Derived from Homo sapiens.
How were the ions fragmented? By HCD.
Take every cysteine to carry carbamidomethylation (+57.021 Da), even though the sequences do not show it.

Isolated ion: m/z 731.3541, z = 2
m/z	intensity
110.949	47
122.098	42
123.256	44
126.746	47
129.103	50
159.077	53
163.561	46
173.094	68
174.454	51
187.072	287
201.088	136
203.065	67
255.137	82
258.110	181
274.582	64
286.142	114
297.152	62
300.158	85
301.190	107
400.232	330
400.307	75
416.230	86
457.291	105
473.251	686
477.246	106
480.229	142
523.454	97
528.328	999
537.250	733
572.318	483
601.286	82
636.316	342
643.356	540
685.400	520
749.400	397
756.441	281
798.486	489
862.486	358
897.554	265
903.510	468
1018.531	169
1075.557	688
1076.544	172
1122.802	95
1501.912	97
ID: ADAEGDFIDARPGK
Confidence: very high
Modifications: none | Monoisotopic mass: 1460.6896 Da | Protein: Solute carrier organic anion transporter family member 6A1 (SLCO6A1, Q86UG4) | Protein positions: 557-570 | Observed mass: 1460.694 Da | Stretches of unproven order: A1-D2, P12-K14
Explained peaks: 528.33 -> y5 | 1075.56 -> y10 | 643.36 -> y6 | 903.51 -> y8 | 187.07 -> b2 | 756.44 -> y7 | 258.11 -> b3 | 1018.53 -> y9 | 301.19 -> y3 | 457.29 -> y4 | 300.16 -> int. IDA | 159.08 -> a2 | 129.10 -> y1-H2O